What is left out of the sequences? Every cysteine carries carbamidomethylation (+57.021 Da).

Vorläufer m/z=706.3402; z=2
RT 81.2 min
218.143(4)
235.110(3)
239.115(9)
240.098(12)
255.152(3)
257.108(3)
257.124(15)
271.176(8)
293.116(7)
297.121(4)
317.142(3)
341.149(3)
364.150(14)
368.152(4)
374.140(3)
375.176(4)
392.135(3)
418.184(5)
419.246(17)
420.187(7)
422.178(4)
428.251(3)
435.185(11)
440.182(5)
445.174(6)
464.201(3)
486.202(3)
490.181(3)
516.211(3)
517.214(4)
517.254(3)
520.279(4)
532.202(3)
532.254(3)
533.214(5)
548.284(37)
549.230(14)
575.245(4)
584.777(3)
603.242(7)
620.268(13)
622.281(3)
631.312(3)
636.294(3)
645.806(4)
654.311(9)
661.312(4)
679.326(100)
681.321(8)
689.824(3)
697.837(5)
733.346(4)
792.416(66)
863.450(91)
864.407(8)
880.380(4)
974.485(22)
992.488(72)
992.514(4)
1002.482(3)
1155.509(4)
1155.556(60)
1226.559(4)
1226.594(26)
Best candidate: NAAYEALMEMIR
Posterior probability: 0.99
Modifications: none; Elemental formula: C60H98N16O19S2; Theoretical neutral mass: 1410.6636 Da; Precursor mass error: +1.6 ppm; Bonds covered: 8 of 11; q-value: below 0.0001; Observed mass: 1410.666 Da
Matched peaks: 235.110 internal AY | 239.115 b3-H2O | 240.098 b3-NH3 | 257.124 b3 | 271.176 y2-NH3 | 364.150 internal AYE | 419.246 y3 | 420.187 b4 | 435.185 internal AAYE | 532.202 b5-NH3 | 548.284 y4 | 549.230 b5 | 603.242 b6-NH3 | 620.268 b6 | 661.312 y5-H2O | 679.326 y5 | 733.346 b7 | 792.416 y6 | 863.450 y7 | 974.485 y8-H2O | 992.488 y8 | 1155.556 y9 | 1226.594 y10

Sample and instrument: Material from Adineta vaga was analysed. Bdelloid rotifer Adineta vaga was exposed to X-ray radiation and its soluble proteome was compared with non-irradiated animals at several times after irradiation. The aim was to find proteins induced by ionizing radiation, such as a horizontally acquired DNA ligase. Recorded for this sample: material: whole animal soluble protein extract. Protein digestion was performed with trypsin. The instrument in this experiment was timsTOF Pro.